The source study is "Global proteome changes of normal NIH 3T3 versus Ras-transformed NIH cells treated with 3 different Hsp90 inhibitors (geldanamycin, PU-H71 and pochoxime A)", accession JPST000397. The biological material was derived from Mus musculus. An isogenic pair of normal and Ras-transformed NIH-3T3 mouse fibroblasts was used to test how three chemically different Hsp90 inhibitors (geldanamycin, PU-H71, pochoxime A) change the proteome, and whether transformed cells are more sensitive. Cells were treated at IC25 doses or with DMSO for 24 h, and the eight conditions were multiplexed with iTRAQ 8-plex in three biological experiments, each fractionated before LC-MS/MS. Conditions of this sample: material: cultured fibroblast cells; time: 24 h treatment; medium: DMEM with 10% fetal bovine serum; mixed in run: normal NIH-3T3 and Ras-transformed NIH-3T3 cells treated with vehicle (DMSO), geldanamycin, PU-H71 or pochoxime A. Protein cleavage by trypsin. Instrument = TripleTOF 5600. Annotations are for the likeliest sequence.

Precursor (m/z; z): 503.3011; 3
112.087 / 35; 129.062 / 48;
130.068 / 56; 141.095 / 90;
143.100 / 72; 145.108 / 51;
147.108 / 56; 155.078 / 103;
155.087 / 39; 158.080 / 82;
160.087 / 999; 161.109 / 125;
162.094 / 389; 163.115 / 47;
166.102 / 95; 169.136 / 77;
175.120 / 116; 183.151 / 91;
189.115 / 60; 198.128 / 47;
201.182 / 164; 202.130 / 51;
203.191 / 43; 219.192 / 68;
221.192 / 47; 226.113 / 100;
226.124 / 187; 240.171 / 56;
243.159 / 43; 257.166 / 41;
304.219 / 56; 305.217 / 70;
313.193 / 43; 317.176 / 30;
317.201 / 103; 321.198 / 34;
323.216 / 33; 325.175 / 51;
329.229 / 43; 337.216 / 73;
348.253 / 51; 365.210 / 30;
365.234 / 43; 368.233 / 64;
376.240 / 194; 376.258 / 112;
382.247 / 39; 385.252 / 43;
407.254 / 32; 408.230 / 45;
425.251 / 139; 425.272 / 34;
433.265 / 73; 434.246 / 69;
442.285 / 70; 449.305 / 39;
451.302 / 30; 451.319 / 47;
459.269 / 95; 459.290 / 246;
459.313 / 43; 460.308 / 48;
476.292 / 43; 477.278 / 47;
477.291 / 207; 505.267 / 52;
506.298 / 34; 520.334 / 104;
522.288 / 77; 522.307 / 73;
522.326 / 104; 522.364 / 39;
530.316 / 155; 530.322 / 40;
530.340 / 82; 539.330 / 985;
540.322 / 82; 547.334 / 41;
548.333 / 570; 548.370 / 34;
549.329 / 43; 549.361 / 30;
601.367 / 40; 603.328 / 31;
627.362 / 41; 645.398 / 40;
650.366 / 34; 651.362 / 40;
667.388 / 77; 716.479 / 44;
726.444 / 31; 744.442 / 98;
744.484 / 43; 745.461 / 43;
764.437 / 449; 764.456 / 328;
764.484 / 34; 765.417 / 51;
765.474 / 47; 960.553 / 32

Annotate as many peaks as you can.
y1 +R 175.120
y3 +PI 385.252
y4 +G 442.285
y5 +P 539.330
y6 +Q 667.388
y7 +P 764.437
y9 +PV 960.553
b2 +[iTRAQ8plex]-AT 477.291
b3 +A 548.333
b4 +P 645.398
b5 +V 744.442
y3-NH3 368.233
y4-NH3 425.251
y5-NH3 522.307
y6-NH3 650.366
b2-H2O 459.290
b3-H2O 530.322
b5-H2O 726.444
a1 348.253
a2 449.305
a3 520.334
imm(R-NH3) 112.087

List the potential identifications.
[iTRAQ8plex]-ATAPVPQPGPIR - 99%

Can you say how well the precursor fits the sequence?
Expected m/z 503.3014; deviation -0.7 ppm.

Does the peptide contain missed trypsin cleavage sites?
Zero missed sites.

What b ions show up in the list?
b2, b3, b4 and b5.

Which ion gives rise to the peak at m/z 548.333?
The identity of the m/z 548.333 peak is b3: the first 3 residues (ATA), charge 1+.